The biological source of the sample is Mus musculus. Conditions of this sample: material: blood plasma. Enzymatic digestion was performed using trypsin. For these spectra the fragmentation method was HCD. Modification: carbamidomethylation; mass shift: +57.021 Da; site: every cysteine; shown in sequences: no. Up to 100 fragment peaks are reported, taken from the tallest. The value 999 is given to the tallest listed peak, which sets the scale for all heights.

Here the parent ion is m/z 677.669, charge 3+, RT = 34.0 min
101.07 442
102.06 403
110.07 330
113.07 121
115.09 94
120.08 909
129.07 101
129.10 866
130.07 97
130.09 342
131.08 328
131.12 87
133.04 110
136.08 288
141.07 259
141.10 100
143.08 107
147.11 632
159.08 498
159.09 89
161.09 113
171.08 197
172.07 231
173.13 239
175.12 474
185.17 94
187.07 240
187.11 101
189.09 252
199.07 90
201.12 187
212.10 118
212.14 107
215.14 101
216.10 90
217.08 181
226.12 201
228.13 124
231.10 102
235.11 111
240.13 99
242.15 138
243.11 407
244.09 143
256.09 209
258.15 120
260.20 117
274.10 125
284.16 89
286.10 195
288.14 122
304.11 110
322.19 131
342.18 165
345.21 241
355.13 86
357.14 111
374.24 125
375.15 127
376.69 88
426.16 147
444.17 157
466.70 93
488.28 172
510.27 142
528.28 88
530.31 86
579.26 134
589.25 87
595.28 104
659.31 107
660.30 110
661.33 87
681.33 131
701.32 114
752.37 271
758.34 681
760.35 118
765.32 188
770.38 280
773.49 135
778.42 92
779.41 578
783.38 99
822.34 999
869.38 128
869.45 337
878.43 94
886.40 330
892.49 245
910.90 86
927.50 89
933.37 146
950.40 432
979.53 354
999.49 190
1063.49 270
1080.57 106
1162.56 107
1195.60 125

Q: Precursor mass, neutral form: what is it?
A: M = (m/z − 1.00728) × 3 = 2029.985 Da.

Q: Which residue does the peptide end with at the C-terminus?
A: That is arginine (R).

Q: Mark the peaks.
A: 101.07 -> immonium Q, 102.06 -> immonium E, 172.07 -> b2, 175.12 -> y1, 228.13 -> GAV internal, 240.13 -> SAV-H2O internal, 243.11 -> b3, 244.09 -> GGE internal, 258.15 -> SAV internal, 342.18 -> b4, 466.70 -> y8-H2O^2, 579.26 -> y4, 595.28 -> b7-NH3, 681.33 -> b8-H2O, 701.32 -> y6-CH4SO, 752.37 -> b9-H2O, 758.34 -> y7-CH4SO, 765.32 -> y6, 770.38 -> b9, 822.34 -> y7, 869.45 -> b10, 886.40 -> y8-CH4SO, 933.37 -> y8-NH3, 950.40 -> y8, 999.49 -> y9-CH4SO, 1063.49 -> y9, 1162.56 -> y10

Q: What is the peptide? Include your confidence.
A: NGAVQAASAVVLQGGEEM(+15.99)QR [near certain]

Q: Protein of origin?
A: Xaa-Pro dipeptidase (Pepd, Q11136), residues 37 to 56.

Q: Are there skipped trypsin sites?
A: No, none.